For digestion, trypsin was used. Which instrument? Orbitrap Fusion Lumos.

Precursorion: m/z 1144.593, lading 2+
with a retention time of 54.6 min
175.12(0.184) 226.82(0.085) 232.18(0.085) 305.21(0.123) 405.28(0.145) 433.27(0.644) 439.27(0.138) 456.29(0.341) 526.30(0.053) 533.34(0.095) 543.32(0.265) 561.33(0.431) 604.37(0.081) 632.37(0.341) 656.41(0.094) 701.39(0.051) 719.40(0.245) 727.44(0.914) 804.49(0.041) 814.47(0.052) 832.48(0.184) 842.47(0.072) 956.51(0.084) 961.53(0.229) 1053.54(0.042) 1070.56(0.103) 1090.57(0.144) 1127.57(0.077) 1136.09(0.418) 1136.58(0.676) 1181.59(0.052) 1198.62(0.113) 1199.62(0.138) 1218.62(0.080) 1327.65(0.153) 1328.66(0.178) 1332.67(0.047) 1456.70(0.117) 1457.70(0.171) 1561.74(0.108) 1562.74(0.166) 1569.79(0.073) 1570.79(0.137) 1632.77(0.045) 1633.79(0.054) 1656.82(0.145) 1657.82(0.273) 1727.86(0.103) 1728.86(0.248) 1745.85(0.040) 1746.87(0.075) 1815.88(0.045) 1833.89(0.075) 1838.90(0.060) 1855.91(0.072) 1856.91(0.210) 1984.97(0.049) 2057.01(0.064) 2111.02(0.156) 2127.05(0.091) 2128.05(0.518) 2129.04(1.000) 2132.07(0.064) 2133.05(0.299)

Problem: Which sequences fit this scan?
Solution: [+304.2071]-QQASLEEQNNDALSPAIR (99%)

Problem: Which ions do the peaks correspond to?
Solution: y1 = 175.12, cleaved tag = 305.21, a1 = 405.28, b1 = 433.27, y4-17 = 439.27, y4 = 456.29, y5-17 = 526.30, a2 = 533.34, y5 = 543.32, b2 = 561.33, a3 = 604.37, b3 = 632.37, y6 = 656.41, b4-18 = 701.39, b4 = 719.40, y7 = 727.44, a5 = 804.49, b5-18 = 814.47, b5 = 832.48, y8 = 842.47, y9 = 956.51, b6 = 961.53, y10-17 = 1053.54, y10 = 1070.56, b7 = 1090.57, precursor-17(2+) = 1136.09, precursor-17(2+) iso1 = 1136.58, y11-17 = 1181.59, y11 = 1198.62, y11 iso1 = 1199.62, b8 = 1218.62, y12 = 1327.65, y12 iso1 = 1328.66, b9 = 1332.67, y13 = 1456.70, y13 iso1 = 1457.70, b11 = 1561.74, b11 iso1 = 1562.74, y14 = 1569.79, y14 iso1 = 1570.79, b12 = 1632.77, b12 iso1 = 1633.79, y15 = 1656.82, y15 iso1 = 1657.82, y16 = 1727.86, b13 = 1745.85, b14-17 = 1815.88, y17-17 = 1838.90, y17 = 1855.91

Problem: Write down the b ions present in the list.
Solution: b1, b2, b3, b4, b5, b6, b7, b8, b9, b11, b12 and b13.

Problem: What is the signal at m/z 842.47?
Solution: The annotation at m/z 842.47 is y8, which stands for the last 8 residues (DALSPAIR), charge 1+.